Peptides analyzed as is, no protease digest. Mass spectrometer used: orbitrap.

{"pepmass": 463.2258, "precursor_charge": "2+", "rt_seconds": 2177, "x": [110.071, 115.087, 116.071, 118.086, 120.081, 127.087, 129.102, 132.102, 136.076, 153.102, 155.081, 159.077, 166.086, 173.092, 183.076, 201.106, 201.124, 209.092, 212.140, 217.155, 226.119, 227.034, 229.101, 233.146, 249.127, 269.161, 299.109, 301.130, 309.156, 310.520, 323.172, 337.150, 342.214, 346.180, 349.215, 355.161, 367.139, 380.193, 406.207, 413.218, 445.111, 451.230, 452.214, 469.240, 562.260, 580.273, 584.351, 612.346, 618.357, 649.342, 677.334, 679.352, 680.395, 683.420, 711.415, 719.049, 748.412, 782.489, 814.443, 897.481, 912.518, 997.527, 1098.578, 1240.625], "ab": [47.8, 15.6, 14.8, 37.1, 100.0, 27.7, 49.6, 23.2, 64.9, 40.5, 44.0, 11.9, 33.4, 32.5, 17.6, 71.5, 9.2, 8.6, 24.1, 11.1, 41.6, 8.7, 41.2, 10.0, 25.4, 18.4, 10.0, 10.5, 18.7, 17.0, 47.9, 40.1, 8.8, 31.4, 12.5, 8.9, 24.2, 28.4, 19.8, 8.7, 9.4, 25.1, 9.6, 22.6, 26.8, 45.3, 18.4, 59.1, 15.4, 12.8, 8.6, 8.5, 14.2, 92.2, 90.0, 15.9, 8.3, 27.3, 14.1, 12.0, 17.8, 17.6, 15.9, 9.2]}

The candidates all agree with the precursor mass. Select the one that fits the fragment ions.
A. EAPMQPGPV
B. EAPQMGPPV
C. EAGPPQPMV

C
Count the b and y ions that match: 1 for A, 1 for B and 6 for C.

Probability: 99%
Peak identities: y1 118.09, y2 249.13, y3 346.18, b4 355.16, b5 452.21, b6 580.27, b2-H2O 183.08, b4-H2O 337.15, b6-H2O 562.26, a2 173.09